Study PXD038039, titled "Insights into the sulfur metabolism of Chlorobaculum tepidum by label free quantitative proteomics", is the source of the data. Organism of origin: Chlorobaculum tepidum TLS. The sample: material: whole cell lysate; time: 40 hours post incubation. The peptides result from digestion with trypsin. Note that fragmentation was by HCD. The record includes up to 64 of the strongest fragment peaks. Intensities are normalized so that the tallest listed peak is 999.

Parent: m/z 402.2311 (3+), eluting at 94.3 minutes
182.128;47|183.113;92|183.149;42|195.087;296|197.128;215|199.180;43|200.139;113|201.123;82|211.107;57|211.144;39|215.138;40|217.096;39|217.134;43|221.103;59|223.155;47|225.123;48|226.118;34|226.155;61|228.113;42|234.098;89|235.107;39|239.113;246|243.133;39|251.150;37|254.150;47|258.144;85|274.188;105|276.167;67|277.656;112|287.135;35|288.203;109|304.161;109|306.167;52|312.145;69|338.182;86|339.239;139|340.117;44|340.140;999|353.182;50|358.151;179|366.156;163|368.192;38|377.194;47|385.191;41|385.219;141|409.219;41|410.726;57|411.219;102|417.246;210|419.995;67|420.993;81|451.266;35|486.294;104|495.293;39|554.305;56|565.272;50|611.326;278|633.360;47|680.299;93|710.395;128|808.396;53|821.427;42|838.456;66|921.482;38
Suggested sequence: GLT[Dehydrated]IQVGHIER
Est. probability: 85%
Lower-ranked matches: another sequence or form (confidence 15%)
Modifications: dehydration on T3; Theoretical neutral mass: 1203.6724 Da; Matched intensity: 23%; Bonds covered: 7 of 10; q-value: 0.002; Protein match: Oxidoreductase, Gfo/Idh/MocA family (CT0991, Q8KDQ4); Position in protein: 114-124; Observed mass: 1203.671 Da; Order not shown by the fragments: G1-T3, E10-R11
Marked peaks: a3 (226.155), b3 (254.150), y4++ (277.656), y2-NH3 (287.135), y2 (304.161), y5++ (306.167), y7-H2O++ (410.726), y7-NH3++ (411.219), y3 (417.246), b9++ (451.266), b5 (495.293), y4 (554.305), y5 (611.326), y6 (710.395), y7-NH3 (821.427), y7 (838.456)